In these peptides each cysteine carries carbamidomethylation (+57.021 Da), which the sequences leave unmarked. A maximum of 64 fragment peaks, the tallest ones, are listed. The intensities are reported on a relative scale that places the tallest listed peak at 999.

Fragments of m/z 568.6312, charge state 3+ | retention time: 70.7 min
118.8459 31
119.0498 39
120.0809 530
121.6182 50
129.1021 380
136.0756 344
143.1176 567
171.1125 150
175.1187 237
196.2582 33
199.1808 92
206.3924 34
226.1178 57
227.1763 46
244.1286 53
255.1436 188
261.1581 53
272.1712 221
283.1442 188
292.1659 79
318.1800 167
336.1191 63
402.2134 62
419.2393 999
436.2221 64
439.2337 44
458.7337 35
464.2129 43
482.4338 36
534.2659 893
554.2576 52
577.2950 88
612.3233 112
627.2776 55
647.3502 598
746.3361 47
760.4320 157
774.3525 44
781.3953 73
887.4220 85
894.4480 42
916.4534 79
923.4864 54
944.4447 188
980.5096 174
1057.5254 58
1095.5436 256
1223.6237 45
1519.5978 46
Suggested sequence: GSGFVGYLYLDLFPR [likely, 80%]; or GSGFVGYLYLLDFPR [long shot, 5%]
Two adjacent residues could be the other way round.
Measured neutral mass: 1702.872 Da
Annotated peaks (first sequence):
419.2393  y3
647.3502  y5
120.0809  imm F
136.0756  imm Y
175.1187  y1
272.1712  y2
944.4447  b9
255.1436  y2-NH3
760.4320  y6
916.4534  a9
781.3953  b8
402.2134  y3-NH3
1057.5254  b10
923.4864  y7
261.1581  internal-LF

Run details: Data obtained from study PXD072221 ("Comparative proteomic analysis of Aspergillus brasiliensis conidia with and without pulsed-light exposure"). Sample species: Aspergillus brasiliensis CBS 101740. The sample: strain: CBS 101740; material: conidia; treatment: pulsed light; dose: 1.24 J/cm2. Protease used: trypsin. Mass spectrometer used: Q Exactive HF.